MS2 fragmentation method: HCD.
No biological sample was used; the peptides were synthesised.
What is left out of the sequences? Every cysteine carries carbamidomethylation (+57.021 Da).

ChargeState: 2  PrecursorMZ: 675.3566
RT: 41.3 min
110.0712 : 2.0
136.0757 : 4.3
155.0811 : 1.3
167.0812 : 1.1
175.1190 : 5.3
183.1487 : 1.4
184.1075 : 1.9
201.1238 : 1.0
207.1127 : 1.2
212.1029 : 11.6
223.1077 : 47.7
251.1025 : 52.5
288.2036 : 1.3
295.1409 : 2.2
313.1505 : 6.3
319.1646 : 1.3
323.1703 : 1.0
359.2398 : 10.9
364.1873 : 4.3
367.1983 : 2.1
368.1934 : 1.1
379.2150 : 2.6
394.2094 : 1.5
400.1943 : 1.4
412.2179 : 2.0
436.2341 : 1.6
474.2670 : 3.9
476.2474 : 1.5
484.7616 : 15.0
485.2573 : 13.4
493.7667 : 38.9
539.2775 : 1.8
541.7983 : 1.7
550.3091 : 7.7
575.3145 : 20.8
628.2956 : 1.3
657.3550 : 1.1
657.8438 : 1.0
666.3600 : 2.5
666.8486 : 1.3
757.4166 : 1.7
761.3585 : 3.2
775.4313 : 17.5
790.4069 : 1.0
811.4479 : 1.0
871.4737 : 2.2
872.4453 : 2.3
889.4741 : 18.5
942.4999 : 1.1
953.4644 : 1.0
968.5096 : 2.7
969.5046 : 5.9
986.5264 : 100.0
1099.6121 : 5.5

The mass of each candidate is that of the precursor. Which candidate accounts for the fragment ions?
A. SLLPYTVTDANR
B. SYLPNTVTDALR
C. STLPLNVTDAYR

(B)

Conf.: 99%
Matched peaks:
mz,ion
175.1190,y1
288.2036,y2
359.2398,y3
474.2670,y4
575.3145,y5
775.4313,y7
889.4741,y8
986.5264,y9
493.7667,y9 2+
1099.6121,y10
550.3091,y10 2+
251.1025,b2
364.1873,b3
657.3550,y6-NH3
757.4166,y7-H2O
379.2150,y7-H2O 2+
872.4453,y8-NH3
436.2341,y8-H2O 2+
968.5096,y9-H2O
969.5046,y9-NH3
484.7616,y9-H2O 2+
485.2573,y9-NH3 2+
541.7983,y10-NH3 2+
223.1077,a2
666.8486,p-NH3 2+
184.1075,internal PN-CO
201.1238,internal TV
212.1029,internal PN
295.1409,internal PNT-H2O
313.1505,internal PNT
412.2179,internal PNTV
628.2956,internal PNTVTD
136.0757,Imm-Y